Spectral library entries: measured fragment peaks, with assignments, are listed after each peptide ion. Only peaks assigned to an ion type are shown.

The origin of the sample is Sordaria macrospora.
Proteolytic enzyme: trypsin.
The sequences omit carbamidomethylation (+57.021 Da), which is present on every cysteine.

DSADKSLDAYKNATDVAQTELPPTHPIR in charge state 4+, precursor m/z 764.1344
213.087 : 1 = internal-TE-H2O
231.097 : 3 = internal-TE
256.094 : 1 = b3-H2O
385.255 : 4 = y3
389.129 : 1 = b4
522.311 : 2 = y4
623.359 : 2 = y5
717.345 : 2 = b7
720.414 : 20 = y6
800.442 : 2 = y7-NH3
817.466 : 100 = y7
832.368 : 4 = b8
903.398 : 3 = b9
930.559 : 9 = y8
988.950 : 2 = b19-H2O 2+
989.469 : 2 = b19-NH3 2+
1048.458 : 1 = b10-H2O
1062.475 : 1 = b20 2+
1066.471 : 7 = b10
1160.644 : 6 = y10
1595.714 : 10 = b15
1677.766 : 4 = b16-NH3
1694.789 : 7 = b16
1748.805 : 3 = b17-NH3
1765.812 : 5 = b17
1893.878 : 6 = b18
1976.907 : 9 = b19-H2O
1994.908 : 3 = b19
2105.937 : 4 = b20-H2O
2123.966 : 6 = b20
ID confidence: secure, 99%

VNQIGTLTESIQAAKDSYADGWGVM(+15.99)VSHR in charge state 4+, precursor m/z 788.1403
242.149 : 8 = internal-QI
243.108 : 30 = internal-NQ
254.151 : 13 = internal-IGT-H2O
272.161 : 8 = internal-IGT
314.180 : 6 = a3
325.151 : 13 = b3-NH3
342.177 : 83 = b3
373.207 : 3 = internal-GTLT
399.209 : 27 = y3
427.266 : 4 = a4
455.261 : 11 = b4
494.246 : 3 = y8 2+
498.278 : 19 = y4
571.267 : 3 = y10-H2O 2+
580.275 : 7 = y10 2+
581.314 : 18 = y5-CH4SO
615.777 : 3 = y11 2+
645.306 : 34 = y5
726.383 : 3 = y6-H2O
737.407 : 26 = y7-CH4SO
744.382 : 16 = y6
801.401 : 100 = y7
862.387 : 4 = y15 2+
987.489 : 13 = y8
1044.504 : 73 = y9
1053.987 : 4 = y19 2+
1159.528 : 29 = y10
1162.028 : 10 = y21 2+
1166.553 : 6 = b22-NH3 2+
1230.564 : 23 = y11
1480.644 : 4 = y13
1595.678 : 13 = y14
1794.828 : 7 = y16
1865.838 : 26 = y17
1975.883 : 21 = y18-H2O
2194.020 : 35 = y20
2424.108 : 53 = y22
2695.264 : 21 = y25
2808.338 : 7 = y26
ID confidence: secure, 99%

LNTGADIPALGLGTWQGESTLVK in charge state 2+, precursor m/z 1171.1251
169.096 : 3 = internal-PA
216.098 : 4 = internal-NT
228.134 : 4 = b2
244.093 : 2 = internal-GAD
246.181 : 1 = y2
273.118 : 1 = internal-NTG
282.181 : 2 = internal-IPA
329.179 : 6 = b3
339.203 : 2 = internal-PALG
341.216 : 1 = internal-LGLG
344.155 : 5 = internal-NTGA
345.140 : 16 = internal-TGAD
357.175 : 1 = internal-GADI
369.176 : 2 = b4-NH3
439.230 : 2 = b5-H2O
440.215 : 7 = b5-NH3
452.289 : 2 = internal-PALGL
457.239 : 2 = b5
460.312 : 1 = y4
544.271 : 3 = a6
547.343 : 5 = y5
554.256 : 14 = b6-H2O
555.244 : 22 = b6-NH3
572.266 : 21 = b6
657.356 : 8 = a7
667.339 : 12 = b7-H2O
668.326 : 39 = b7-NH3
676.388 : 1 = y6
685.349 : 9 = b7
733.409 : 13 = y7
835.433 : 1 = b9-H2O
836.412 : 3 = b9-NH3
844.444 : 3 = y8-NH3
853.434 : 4 = b9
861.463 : 9 = y8
949.496 : 2 = b10-NH3
966.519 : 3 = b10
1023.533 : 2 = b11
1047.536 : 7 = y9
1048.555 : 6 = y21-H2O 2+
1148.587 : 6 = y10
1188.587 : 1 = y11-NH3
1205.617 : 25 = y11
1318.675 : 5 = y12
1358.707 : 3 = y13-NH3
1375.721 : 37 = y13
1488.799 : 7 = y14
1559.815 : 3 = y15
1638.857 : 4 = y16-H2O
1639.881 : 10 = y16-NH3
1656.891 : 100 = y16
1769.997 : 1 = y17
1884.985 : 7 = y18
ID confidence: secure, 98%